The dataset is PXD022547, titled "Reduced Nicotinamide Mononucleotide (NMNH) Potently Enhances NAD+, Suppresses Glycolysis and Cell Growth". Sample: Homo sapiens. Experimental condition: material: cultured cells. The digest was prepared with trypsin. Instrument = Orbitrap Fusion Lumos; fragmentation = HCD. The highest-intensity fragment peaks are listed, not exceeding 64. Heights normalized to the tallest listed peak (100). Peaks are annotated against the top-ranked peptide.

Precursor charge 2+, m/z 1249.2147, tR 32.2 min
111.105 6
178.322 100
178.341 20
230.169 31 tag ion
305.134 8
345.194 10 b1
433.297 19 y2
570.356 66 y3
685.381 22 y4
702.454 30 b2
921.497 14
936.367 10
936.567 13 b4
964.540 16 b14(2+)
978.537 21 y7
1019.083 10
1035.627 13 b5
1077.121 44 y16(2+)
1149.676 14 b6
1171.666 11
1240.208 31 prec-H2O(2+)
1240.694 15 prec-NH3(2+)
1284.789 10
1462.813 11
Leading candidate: [TMT6plex]-DK[TMT6plex]PHVNVGTIGHVDHGK[TMT6plex]
Probability: 99%
Chemical formula: C102[13C]12H184N29[15N]3O30 | Precursor error: -0.9 ppm | Neutral mass: 2496.415 Da | Residues the ladder does not order: P3-H4, V7-I10, G11-V13, G16-K17